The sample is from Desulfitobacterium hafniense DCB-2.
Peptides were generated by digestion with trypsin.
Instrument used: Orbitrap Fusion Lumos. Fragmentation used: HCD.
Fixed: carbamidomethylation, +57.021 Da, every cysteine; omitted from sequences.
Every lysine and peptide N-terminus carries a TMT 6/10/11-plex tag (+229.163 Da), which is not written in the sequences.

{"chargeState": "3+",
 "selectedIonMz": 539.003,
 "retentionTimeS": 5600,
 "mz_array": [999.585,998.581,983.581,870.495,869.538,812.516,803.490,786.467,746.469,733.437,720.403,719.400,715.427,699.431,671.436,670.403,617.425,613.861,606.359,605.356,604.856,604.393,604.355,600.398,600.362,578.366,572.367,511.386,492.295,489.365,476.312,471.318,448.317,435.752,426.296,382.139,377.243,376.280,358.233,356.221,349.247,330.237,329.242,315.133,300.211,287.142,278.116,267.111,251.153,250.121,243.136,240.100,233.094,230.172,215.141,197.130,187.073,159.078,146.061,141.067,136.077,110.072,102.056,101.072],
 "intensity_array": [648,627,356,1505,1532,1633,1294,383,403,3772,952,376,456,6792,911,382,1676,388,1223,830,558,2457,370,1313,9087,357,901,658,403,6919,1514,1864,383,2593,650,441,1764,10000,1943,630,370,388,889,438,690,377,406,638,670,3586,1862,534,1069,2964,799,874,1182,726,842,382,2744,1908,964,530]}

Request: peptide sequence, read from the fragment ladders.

Precursor: m/z 539.003; charge: 3+; neutral mass: 1613.987 Da.

y series, read from the C-terminus, starting from water plus a proton (19.018):
y1 376.280: +357.262 = K(+229.16)
y2 489.365: +113.085 = L/I
y3 617.425: +128.060 = Q
y4 746.469: +129.044 = E
y5 803.490: +57.021 = G
Between the last y ion and the whole peptide (MH+): 811.50 = a gap that this step does not resolve

b ions: N-terminus first, starting mass one proton (1.007):
b1 358.233: +357.226 = Q with the terminal +229.16
b2 471.318: +113.085 = L/I
b3 600.362: +129.044 = E
b4 699.431: +99.069 = V
b5 812.516: +113.085 = L/I
b6 869.538: +57.022 = G
b7 998.581: +129.043 = E
Last b ion to whole peptide (MH+, less water): 598.40 = a gap that this step does not resolve

QLEVLGEQIK matches; calculated mass 1613.976 Da. Note that the steps do not separate L from I.

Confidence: 99%
Ions assigned:
101.072 immonium Q
102.056 immonium E
159.078 int. GE-CO
187.073 int. GE
215.141 int. LE-CO
230.172 cleaved tag
243.136 int. LE
315.133 int. GEQ
330.237 a1
358.233 b1
376.280 y1
471.318 b2
489.365 y2
572.367 a3
600.362 b3
600.398 y3-NH3
617.425 y3
671.436 a4
699.431 b4
746.469 y4
786.467 y5-NH3
803.490 y5
812.516 b5
869.538 b6
998.581 b7
999.585 b7 M+1